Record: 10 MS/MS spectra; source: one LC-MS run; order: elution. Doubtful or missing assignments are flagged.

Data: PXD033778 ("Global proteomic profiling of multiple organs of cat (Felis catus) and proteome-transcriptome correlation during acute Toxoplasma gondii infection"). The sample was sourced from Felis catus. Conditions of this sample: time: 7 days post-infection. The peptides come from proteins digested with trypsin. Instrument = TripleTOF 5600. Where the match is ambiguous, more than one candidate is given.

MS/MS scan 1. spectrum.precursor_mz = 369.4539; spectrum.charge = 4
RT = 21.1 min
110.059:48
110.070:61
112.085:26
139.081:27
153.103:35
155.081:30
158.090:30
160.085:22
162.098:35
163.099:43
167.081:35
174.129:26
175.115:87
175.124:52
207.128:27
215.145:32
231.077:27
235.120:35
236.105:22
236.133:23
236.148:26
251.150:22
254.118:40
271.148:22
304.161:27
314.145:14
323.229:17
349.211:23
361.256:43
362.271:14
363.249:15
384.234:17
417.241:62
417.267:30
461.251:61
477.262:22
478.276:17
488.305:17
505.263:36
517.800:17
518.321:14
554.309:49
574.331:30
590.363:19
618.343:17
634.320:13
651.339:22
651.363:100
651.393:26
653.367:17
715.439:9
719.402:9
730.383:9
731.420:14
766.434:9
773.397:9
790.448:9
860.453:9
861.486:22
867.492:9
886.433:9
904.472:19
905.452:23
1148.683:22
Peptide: none found

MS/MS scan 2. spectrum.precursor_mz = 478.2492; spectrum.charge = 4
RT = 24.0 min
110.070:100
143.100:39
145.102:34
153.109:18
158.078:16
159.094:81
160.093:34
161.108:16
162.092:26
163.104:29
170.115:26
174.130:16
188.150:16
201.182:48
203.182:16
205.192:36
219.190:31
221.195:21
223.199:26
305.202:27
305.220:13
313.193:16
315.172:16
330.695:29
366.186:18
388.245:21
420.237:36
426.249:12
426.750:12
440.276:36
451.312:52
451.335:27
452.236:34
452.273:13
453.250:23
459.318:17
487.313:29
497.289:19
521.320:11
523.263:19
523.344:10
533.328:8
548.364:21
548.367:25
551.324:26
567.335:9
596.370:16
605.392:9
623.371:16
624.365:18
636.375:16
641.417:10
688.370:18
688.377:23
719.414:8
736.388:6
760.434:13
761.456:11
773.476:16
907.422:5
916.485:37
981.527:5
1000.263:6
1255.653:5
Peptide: [iTRAQ8plex]-M[Oxidation]VHIDEEMGPK[iTRAQ8plex] - 90%
Molecular formula: C68[13C]14H136N20[15N]2O25S2
Precursor mass error: -11.6 ppm
Explained intensity: 21%
Interpreted peaks: Imm-H at 110.070, y(1) at 451.312, b(6)++ at 523.263, y(2) at 548.367, b(2) at 551.324, y(3) at 605.392, b(3) at 688.377, y(4)-NH3 at 719.414, b(5) at 916.485, b(6)-CH4SO at 981.527

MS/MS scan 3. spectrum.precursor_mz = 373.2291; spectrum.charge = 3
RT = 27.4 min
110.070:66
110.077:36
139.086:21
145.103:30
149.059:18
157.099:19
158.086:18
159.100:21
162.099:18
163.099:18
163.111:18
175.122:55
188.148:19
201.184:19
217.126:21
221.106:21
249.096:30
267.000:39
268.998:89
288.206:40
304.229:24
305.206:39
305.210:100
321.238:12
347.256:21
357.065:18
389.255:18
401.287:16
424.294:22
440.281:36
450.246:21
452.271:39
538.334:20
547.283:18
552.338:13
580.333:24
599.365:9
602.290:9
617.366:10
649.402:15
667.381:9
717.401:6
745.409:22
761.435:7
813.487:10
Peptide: no peptide assigned

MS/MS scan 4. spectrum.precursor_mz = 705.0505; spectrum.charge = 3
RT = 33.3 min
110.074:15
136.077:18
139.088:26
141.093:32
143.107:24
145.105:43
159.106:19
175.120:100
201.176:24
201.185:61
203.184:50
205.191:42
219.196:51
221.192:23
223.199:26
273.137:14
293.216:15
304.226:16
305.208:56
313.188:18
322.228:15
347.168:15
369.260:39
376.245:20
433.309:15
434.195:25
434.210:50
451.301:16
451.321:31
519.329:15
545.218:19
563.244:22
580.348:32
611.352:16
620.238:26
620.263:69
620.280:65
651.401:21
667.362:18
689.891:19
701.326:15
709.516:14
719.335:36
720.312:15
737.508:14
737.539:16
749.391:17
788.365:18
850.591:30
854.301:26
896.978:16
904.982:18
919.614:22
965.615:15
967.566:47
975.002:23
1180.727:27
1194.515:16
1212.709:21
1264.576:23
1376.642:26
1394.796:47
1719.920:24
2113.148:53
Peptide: unknown

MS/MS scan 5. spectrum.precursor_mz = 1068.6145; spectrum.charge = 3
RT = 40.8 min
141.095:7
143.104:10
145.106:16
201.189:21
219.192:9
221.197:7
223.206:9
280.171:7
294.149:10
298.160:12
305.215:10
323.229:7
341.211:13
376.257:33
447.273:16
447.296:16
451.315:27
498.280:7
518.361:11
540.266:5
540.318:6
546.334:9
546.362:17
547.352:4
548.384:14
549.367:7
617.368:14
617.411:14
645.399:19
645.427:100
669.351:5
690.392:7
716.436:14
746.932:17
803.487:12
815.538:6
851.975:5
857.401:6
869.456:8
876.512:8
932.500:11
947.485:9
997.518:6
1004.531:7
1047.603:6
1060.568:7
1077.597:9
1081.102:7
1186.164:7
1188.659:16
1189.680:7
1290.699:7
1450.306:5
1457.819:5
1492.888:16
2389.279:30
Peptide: [iTRAQ8plex]-AAVAWEAGK[iTRAQ8plex]PLSIEEVEVAPPK[iTRAQ8plex] - 99%
Molecular formula: C126[13C]21H239N34[15N]3O41
Precursor mass error: -4.8 ppm
Explained intensity: 48%
Interpreted peaks: cleaved tag at 305.215, b(1) at 376.257, b(2) at 447.296, y(1) at 451.315, a(3) at 518.361, b(3) at 546.362, y(3) at 645.427, PLSIEE internal at 669.351, b(9)++ at 746.932, b(5) at 803.487, y(5) at 815.538, b(6) at 932.500, b(8) at 1060.568, b(15)++ at 1081.102, b(17)-H2O++ at 1186.164, b(9) at 1492.888, b(17) at 2389.279

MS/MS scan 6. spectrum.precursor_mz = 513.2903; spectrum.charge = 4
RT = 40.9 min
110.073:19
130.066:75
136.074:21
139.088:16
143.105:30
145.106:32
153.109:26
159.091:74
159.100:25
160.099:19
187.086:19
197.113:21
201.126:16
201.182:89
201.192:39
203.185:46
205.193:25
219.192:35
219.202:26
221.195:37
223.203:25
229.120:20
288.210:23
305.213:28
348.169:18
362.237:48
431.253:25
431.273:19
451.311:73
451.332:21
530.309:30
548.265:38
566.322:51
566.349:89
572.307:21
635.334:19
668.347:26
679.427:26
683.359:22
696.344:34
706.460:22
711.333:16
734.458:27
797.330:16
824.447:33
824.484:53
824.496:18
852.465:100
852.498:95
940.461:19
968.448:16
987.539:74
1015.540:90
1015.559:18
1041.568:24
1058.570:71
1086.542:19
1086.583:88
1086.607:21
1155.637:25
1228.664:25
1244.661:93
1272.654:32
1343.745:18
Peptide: [iTRAQ8plex]-C[Carbamidomethyl]LNSRFAAFIDK[iTRAQ8plex] - 30%
Interpreted peaks: cleaved tag at 305.213, y(1) at 451.311, y(2) at 566.349, y(3) at 679.427

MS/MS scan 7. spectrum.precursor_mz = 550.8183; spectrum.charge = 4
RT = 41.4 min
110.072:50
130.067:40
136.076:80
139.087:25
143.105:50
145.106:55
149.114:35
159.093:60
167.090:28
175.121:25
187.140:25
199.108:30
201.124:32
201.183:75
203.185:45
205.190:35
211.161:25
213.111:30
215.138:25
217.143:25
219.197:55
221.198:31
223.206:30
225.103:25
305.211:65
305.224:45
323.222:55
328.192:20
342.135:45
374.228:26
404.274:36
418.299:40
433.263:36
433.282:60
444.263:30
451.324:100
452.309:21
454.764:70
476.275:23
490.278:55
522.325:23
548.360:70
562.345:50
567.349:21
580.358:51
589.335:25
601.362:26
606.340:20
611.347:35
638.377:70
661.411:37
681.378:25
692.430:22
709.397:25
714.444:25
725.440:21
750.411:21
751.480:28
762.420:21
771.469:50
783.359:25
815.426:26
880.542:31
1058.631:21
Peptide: unassigned

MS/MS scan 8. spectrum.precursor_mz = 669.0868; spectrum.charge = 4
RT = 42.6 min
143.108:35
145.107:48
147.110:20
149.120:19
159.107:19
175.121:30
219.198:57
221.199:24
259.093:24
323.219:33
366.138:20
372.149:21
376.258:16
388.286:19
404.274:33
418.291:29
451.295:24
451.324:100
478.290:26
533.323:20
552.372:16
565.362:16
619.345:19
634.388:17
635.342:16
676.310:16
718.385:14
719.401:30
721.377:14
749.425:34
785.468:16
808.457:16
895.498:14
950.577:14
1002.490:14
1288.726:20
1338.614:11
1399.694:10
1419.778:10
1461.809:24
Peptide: unassigned

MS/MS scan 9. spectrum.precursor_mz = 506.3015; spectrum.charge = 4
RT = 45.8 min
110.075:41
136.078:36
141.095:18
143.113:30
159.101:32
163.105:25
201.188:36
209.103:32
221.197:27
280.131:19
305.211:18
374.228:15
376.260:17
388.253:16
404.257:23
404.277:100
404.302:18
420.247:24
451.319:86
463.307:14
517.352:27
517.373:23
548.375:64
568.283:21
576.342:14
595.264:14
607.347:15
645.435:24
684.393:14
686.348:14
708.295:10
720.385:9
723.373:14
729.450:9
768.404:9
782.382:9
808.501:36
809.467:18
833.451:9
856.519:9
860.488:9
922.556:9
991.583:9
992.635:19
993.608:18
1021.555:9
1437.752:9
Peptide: unknown

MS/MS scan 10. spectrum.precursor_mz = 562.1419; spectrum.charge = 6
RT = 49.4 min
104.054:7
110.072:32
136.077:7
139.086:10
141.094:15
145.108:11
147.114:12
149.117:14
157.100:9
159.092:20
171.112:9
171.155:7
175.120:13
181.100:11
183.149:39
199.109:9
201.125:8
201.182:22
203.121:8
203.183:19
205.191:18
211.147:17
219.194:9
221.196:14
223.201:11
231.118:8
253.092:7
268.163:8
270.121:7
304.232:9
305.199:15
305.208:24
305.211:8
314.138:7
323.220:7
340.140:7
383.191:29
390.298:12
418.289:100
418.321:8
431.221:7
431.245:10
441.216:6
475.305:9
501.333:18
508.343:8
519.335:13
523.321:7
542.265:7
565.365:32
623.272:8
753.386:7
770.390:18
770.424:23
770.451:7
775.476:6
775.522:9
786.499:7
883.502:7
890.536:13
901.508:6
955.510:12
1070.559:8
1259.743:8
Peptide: [iTRAQ8plex]-LTPIGDPTMVVEWLHDGK[iTRAQ8plex]PLEAANR - 90%
Molecular formula: C137[13C]14H243N39[15N]2O43S
Precursor mass error: -4.2 ppm
Explained intensity: 37%
Interpreted peaks: Imm-M at 104.054, Imm-H at 110.072, Imm-W at 159.092, y(1) at 175.120, PIG internal at 268.163, cleaved tag at 305.211, PIGD internal at 383.191, a(1) at 390.298, b(1) at 418.289, b(2)-H2O at 501.333, b(2) at 519.335, y(5)-H2O at 542.265, y(7)-NH3 at 753.386, y(7) at 770.424, b(5) at 786.499, b(6)-H2O at 883.502, y(9) at 1259.743